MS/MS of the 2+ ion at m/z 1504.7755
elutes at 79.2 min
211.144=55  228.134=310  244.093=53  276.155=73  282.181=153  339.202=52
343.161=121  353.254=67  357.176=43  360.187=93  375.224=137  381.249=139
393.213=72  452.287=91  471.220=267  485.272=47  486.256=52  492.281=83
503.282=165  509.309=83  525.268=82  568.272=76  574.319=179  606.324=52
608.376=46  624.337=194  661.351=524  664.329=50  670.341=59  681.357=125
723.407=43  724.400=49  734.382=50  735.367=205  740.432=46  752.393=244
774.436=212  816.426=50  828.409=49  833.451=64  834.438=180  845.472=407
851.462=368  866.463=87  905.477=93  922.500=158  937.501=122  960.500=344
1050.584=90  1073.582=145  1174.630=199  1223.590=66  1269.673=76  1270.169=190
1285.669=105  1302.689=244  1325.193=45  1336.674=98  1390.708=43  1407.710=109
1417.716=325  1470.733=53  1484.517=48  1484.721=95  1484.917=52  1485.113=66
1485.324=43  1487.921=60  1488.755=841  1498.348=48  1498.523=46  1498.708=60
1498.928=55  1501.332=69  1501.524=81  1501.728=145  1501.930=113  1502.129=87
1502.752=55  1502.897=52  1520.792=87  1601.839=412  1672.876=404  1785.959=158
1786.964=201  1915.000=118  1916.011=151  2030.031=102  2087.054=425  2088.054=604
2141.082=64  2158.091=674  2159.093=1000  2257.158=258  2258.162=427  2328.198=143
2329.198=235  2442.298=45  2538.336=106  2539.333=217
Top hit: NLDQPLAVAGDELAIADQTIDALSAQVEK
Est. probability: 99%
Intensity explained: 84%; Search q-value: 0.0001; Protein's organism: Synechocystis sp.; Precursor neutral mass: 3007.536 Da
Annotation: y2 +EK at 276.155; y3 +V at 375.224; y4 +Q at 503.282; y5 +A at 574.319; y6 +S at 661.351; y7 +L at 774.436; y8 +A at 845.472; y9 +D at 960.500; y10 +I at 1073.582; y11 +T at 1174.630; y12 +Q at 1302.689; y13 +D at 1417.716; y14 +A at 1488.755; y15 +I at 1601.839; y16 +A at 1672.876; y17 +L at 1785.959; y18 +E at 1915.000; y19 +D at 2030.031; y20 +G at 2087.054; y21 +A at 2158.091; y22 +V at 2257.158; y23 +A at 2328.198; y25 +PL at 2538.336; y25^2 at 1269.673; b2 +NL at 228.134; b3 +D at 343.161; b4 +Q at 471.220; b5 +P at 568.272; b6 +L at 681.357; b7 +A at 752.393; b8 +V at 851.462; b9 +A at 922.500; b12 +GDE at 1223.590; b13 +L at 1336.674; b14 +A at 1407.710; b15 +I at 1520.792; y4-18 at 485.272; y4-17 at 486.256; y12-17 at 1285.669; y14-18 at 1470.733; y26-17^2 at 1325.193; b6-17 at 664.329; b7-18 at 734.382; b7-17 at 735.367; b8-18 at 833.451; b8-17 at 834.438; b9-17 at 905.477; a7 at 724.400; int. PL at 211.144; int. DQ at 244.093; int. PLA at 282.181; int. QPL at 339.202; int. LDQ at 357.176; int. PLAV at 381.249; int. PLAVA at 452.287; int. PLAVAG at 509.309; y25^2 M+1 at 1270.169; y17 M+1 at 1786.964; y18 M+1 at 1916.011; y20 M+1 at 2088.054; y21 M+1 at 2159.093; y22 M+1 at 2258.162; y23 M+1 at 2329.198; y25 M+1 at 2539.333

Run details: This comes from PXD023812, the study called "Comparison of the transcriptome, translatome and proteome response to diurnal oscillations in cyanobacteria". The sample was sourced from Synechocystis sp. PCC 6803 substr. GT-I. The sample: strain: PCC 6803 substrain GT-I; material: cells; medium: BG-11; setting: turbidostat photobioreactor, artificial day-night light regime, 7% CO2. The digesting enzyme was trypsin. These are HCD spectra acquired on Q Exactive HF.